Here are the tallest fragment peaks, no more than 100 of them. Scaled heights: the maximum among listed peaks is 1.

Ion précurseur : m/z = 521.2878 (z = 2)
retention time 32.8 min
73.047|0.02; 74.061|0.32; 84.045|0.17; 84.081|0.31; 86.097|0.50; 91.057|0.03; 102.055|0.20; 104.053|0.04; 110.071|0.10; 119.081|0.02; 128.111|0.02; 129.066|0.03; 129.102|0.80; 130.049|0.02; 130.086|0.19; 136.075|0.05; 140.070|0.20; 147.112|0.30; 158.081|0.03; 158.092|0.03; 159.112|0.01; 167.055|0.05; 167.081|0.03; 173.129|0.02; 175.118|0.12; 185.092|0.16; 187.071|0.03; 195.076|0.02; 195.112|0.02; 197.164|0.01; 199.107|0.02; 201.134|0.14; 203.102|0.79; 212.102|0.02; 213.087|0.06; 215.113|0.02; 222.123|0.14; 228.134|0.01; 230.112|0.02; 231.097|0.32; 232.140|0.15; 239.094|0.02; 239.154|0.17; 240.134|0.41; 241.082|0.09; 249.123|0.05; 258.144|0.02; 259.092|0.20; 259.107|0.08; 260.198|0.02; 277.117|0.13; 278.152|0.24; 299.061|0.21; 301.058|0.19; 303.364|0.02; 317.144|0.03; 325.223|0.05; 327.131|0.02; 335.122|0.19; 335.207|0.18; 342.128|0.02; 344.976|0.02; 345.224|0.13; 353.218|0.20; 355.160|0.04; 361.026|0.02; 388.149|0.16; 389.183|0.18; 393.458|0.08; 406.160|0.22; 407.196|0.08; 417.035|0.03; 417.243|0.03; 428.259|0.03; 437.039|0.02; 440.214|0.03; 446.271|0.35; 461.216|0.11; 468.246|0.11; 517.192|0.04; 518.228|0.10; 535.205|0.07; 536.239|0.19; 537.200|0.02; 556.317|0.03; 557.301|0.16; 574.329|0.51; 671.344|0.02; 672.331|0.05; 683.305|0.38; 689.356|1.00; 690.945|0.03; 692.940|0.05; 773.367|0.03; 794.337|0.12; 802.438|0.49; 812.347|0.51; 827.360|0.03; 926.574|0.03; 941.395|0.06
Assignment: (-17.03)-QKIDQTIGR (confidence 99%)
PTMs: cyclisation to pyroglutamate on the N-terminus; Theoretical neutral mass: 1040.5615 Da; Precursor error: -0.4 ppm; Explained intensity: 40%; Cleavages seen: 7 of 8; Order not shown by the fragments: Q1-K2
Fragment ions:
175.118  y1+
232.140  y2+
345.224  y3+
446.271  y4+
574.329  y5+
689.356  y6+
802.438  y7+
240.134  b2+
353.218  b3+
468.246  b4+
158.092  y1-NH3+
215.113  y2-NH3+
428.259  y4-H2O+
556.317  y5-H2O+
557.301  y5-NH3+
671.344  y6-H2O+
672.331  y6-NH3+
222.123  b2-H2O+
335.207  b3-H2O+
84.045  a1+
325.223  a3+
74.061  immonium T
84.081  immonium K-NH3
86.097  immonium L/I
Probably co-isolated: TEEFEEMK, 2+, precursor 521.72. Ions: y1+ 147.112, b2+ 231.097, y2+ 278.152, y3+ 407.196, y4+ 536.239, y5+ 683.305, y6+ 812.347, y7+ 941.395

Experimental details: The sample was obtained from Schistosoma mansoni. Sample conditions: material: esophageal fragment of adult worm; time: adult, 45 days after mouse infection. Cleaved with trypsin. Note that the instrument was Q Exactive HF.